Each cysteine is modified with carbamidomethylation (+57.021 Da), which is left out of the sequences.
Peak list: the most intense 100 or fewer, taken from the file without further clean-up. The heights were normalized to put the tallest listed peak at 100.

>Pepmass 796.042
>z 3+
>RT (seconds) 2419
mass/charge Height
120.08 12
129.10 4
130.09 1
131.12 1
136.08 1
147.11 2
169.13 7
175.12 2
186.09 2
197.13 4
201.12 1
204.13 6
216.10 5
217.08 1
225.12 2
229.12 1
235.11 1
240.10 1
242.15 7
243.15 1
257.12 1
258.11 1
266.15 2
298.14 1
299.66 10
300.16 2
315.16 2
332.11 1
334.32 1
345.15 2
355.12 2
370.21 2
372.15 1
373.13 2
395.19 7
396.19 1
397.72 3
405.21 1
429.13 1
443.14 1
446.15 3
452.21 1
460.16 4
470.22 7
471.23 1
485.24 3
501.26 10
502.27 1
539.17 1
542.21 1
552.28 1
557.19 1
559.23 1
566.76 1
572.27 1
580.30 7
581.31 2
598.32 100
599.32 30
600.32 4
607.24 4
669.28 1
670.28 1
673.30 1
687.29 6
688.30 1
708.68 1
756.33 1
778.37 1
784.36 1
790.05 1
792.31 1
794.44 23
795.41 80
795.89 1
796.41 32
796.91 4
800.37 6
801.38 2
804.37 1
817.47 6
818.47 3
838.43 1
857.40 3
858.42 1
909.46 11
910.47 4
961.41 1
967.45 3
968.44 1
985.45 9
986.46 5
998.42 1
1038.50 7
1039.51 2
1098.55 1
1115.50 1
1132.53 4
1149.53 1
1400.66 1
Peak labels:
mz,ion
120.08,imm F
129.10,y1-H2O
130.09,y1-NH3
147.11,y1
169.13,internal PV-CO
186.09,internal GQ
197.13,internal PV
201.12,internal DL-CO
204.13,y2
216.10,internal SQ
225.12,b2-NH3
229.12,internal DL
235.11,internal FS
240.10,internal QE-H2O
242.15,b2
243.15,b2 isotope
257.12,internal QQ
258.11,internal QE
266.15,internal PPA
298.14,internal PAE
299.66,y6^2+
300.16,y6^2+ isotope
315.16,y3-H2O
355.12,internal QED-H2O
370.21,b3
372.15,internal QQD
373.13,internal QED
395.19,internal PPAE
396.19,internal PPAE isotope
397.72,y8^2+
446.15,internal QDSD
452.21,internal PPAEG
460.16,internal SQED
485.24,b4
501.26,y5
502.27,y5 isotope
572.27,b5
580.30,y6-H2O
581.31,y6-H2O isotope
598.32,y6
599.32,y6 isotope
600.32,y6 2nd isotope
669.28,b6-H2O
687.29,b6
784.36,y15-H2O^2+
794.44,y8
800.37,b7
801.38,b7 isotope
857.40,b8
909.46,y9
910.47,y9 isotope
967.45,b9-H2O
968.44,b9-NH3
985.45,b9
986.46,b9 isotope
1038.50,y10
1039.51,y10 isotope
1115.50,b10-NH3
1132.53,b10
1149.53,y11-NH3
1400.66,y13
Shortlist:
#1 LQQDSDLGQFSQEDPVPPAEGK via the M+1 peak 0.90
Modifications: none; Elemental formula: C102H157N27O39; Monoisotopic mass: 2384.1132 Da; Bond coverage: 16 of 21; Source protein: Protein TESPA1 (TESPA1, A2RU30)

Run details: The origin of the sample is Homo sapiens. Fragment ions were generated by HCD.